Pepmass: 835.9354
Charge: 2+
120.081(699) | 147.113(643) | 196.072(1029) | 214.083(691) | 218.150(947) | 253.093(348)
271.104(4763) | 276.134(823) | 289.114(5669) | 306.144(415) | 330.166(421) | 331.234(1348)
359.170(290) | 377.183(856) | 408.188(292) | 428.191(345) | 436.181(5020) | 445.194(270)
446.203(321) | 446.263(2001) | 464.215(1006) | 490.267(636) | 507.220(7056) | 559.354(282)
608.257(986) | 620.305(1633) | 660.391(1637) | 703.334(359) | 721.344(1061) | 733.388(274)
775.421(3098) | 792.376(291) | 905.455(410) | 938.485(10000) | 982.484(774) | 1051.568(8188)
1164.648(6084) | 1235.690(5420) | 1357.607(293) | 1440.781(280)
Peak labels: 147.113 is y1 +K | 218.150 is y2 +A | 331.234 is y3 +L | 446.263 is y4 +D | 660.391 is y6 +TL | 775.421 is y7 +D | 938.485 is y8 +Y | 1051.568 is y9 +I | 1164.648 is y10 +L | 1235.690 is y11 +A | 289.114 is b3 +[+43.0058]-STG | 436.181 is b4 +F | 507.220 is b5 +A | 620.305 is b6 +L | 733.388 is b7 +I | 214.083 is b2-18 | 271.104 is b3-18 | 408.188 is a4 | 276.134 is internal GFA | 306.144 is internal TGF | 330.166 is internal DTL | 377.183 is internal TGFA | 445.194 is internal DTLD | 120.081 is immonium F
Potential peptides:
  [+43.0058]-STGFALIYDTLDLAK (confidence 0.90)
Modifications: carbamylation on the N-terminus; Elemental formula: C76H119N17O25; Calculated mass: 1669.8563 Da; Mass error: -0.0 ppm; Explained intensity: 89%; Protein's organism: Spodoptera frugiperda; Order not shown by the fragments: S1-G3, T10-L11

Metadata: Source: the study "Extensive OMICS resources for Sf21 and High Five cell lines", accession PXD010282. Species listed for the study: Spodoptera frugiperda and Trichoplusia ni. Recorded for this sample: strain: High Five; material: cells; extract: tryptic peptides, high pH reversed-phase prefractionated; method: MaxQuant Andromeda peak list, HCD FTMS. Proteolysis: trypsin. Processing: isotope clusters collapsed and converted to charge 1; other peaks left as measured.